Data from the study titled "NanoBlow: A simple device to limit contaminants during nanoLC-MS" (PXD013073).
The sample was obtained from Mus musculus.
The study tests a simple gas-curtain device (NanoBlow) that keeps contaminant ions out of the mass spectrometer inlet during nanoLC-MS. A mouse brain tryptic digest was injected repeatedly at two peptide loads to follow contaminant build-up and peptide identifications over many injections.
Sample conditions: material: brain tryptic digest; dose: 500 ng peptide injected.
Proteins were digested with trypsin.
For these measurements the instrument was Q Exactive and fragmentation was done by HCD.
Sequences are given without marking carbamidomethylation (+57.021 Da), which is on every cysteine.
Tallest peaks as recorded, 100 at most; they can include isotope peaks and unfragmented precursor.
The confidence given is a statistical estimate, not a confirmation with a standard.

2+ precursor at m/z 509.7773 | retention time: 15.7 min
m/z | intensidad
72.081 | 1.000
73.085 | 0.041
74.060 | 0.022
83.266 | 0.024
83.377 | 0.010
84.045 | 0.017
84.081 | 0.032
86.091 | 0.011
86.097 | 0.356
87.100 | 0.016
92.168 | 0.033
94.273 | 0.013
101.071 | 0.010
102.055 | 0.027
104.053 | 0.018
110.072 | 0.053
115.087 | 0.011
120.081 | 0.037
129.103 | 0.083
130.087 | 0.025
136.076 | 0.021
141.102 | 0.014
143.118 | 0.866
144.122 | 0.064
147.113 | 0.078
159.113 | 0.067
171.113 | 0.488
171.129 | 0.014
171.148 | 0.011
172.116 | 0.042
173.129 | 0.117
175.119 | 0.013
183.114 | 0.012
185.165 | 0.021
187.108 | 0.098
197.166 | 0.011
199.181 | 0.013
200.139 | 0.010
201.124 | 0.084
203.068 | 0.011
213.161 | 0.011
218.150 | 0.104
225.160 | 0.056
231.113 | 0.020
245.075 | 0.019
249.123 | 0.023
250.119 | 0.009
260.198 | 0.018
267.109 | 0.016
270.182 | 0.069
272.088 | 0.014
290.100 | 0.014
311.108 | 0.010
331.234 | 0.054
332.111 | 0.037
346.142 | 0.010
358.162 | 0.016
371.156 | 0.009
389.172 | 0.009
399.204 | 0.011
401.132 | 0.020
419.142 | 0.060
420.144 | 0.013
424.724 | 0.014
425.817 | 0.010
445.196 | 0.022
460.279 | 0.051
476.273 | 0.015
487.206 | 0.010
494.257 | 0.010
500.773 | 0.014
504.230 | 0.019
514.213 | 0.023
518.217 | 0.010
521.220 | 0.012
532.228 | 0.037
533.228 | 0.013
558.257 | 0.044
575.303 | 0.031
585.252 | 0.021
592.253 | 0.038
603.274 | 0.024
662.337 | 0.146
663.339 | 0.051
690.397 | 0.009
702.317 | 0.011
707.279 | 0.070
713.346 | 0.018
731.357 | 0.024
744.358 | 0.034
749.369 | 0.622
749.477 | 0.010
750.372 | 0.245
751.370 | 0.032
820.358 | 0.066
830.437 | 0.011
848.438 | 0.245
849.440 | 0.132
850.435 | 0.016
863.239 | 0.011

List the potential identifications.
1. GLVSSDELAK: almost certain, 99%

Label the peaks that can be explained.
72.08: immonium V | 73.09: immonium V iso1 | 84.05: immonium E-H2O | 84.08: immonium K-NH3 | 86.10: immonium L/I | 87.10: immonium L/I iso1 | 102.06: immonium E | 129.10: y1-H2O+ | 130.09: y1-NH3+ | 143.12: a2+ | 144.12: a2+ iso1 | 147.11: y1+ | 159.11: internal VS-CO | 171.11: b2+ | 172.12: b2+ iso1 | 185.17: internal LV-CO | 187.11: internal VS | 200.14: y2-H2O+ | 201.12: y2-NH3+ | 203.07: internal SD | 213.16: internal LV | 218.15: y2+ | 245.08: internal DE | 270.18: b3+ | 272.09: internal SSD-H2O | 290.10: internal SSD | 331.23: y3+ | 332.11: internal SDE | 358.16: internal DEL | 419.14: internal SSDE | 420.14: internal SSDE iso1 | 424.72: y8++ | 445.20: internal SDEL | 460.28: y4+ | 500.77: precursor-H2O++ | 575.30: y5+ | 662.34: y6+ | 663.34: y6+ iso1 | 731.36: y7-H2O+ | 749.37: y7+ | 750.37: y7+ iso1 | 751.37: y7+ iso2 | 848.44: y8+ | 849.44: y8+ iso1